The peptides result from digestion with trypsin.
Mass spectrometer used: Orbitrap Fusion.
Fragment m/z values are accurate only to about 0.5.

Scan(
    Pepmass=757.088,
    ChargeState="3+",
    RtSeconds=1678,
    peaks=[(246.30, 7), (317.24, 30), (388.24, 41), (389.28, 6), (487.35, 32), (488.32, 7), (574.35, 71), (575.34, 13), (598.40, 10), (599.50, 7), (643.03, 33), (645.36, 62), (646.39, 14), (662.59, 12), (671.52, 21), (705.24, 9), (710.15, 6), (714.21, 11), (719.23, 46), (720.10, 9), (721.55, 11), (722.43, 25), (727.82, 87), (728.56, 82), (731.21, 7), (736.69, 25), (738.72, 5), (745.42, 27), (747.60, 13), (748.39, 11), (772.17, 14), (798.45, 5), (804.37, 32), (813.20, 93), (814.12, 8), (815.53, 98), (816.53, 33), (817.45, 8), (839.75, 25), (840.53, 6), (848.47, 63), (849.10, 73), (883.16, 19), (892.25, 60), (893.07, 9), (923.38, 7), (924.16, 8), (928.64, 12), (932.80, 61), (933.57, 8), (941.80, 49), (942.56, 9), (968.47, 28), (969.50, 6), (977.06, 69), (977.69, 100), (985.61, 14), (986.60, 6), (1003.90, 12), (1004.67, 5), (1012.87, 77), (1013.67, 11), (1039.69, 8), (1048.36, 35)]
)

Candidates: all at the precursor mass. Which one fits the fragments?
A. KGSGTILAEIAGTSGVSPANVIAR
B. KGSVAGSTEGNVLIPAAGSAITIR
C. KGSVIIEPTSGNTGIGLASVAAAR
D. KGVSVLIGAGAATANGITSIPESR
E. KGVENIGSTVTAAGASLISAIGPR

Candidate C. Matched ions (b and y): 8 for A, 4 for B, 22 for C, 5 for D and 5 for E.

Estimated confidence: confident, 99%
Peak labels: 246.30 [y_2] | 317.24 [y_3] | 388.24 [y_4] | 389.28 [y_4 isotope] | 487.35 [y_5] | 488.32 [y_5 isotope] | 574.35 [y_6] | 575.34 [y_6 isotope] | 598.40 [b_6] | 643.03 [b_13++] | 645.36 [y_7] | 646.39 [y_7 isotope] | 662.59 [b_14-H2O++] | 671.52 [b_14++] | 727.82 [b_15++] | 747.60 [b_16-H2O++] | 772.17 [y_17++] | 798.45 [y_9-NH3] | 813.20 [b_17++] | 815.53 [y_9] | 816.53 [y_9 isotope] | 839.75 [b_18-H2O++] | 848.47 [b_18++] | 883.16 [b_19-H2O++] | 892.25 [b_19++] | 928.64 [y_10] | 941.80 [b_20++] | 977.06 [b_21++] | 985.61 [y_11] | 986.60 [y_11 isotope] | 1012.87 [b_22++] | 1048.36 [b_23++]